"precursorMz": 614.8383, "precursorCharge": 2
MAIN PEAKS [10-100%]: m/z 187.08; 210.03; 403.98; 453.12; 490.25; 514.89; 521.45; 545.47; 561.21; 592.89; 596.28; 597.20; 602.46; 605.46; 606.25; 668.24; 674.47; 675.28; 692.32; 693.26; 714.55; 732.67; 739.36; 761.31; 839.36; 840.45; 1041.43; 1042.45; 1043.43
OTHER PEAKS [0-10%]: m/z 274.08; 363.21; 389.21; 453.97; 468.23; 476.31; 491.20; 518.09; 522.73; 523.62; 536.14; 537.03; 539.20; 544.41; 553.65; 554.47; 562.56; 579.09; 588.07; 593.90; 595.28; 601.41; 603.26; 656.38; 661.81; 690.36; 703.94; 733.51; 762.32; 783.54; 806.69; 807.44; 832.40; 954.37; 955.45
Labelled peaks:
ion	m/z
b5	468.23
y4	490.25
y4 M+1	491.20
y10^2+	514.89
b6	539.20
y5	561.21
precursor-H2O^2+	605.46
b7	668.24
y6	690.36
b8	739.36
y7	761.31
y7 M+1	762.32
y8	832.40
Proposed peptide: LSPVAAEAPAFR, high, 99%
Chemical formula: C56H89N15O16 | Calculated monoisotopic mass: 1227.6612 Da | Precursor mass error: +0.7 ppm | Intensity explained: 27% | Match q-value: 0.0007 | Observed mass: 1227.662 Da | Residues the ladder does not order: L1-S2, P3-V4, P9-R12

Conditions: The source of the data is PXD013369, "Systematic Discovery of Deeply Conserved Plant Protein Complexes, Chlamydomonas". Sample from Chlamydomonas reinhardtii. Experimental condition: run type: fraction series; strain: UTEX 2337 (cell wall-less); material: whole cells; extract: nuclear extract (CelLytic PN kit); method: size exclusion fractionation (BioSep-SEC-s4000), Orbitrap Fusion; fraction: 14. Protein digestion was performed with trypsin. Low-resolution MS/MS; allow 0.5 m/z on fragment masses.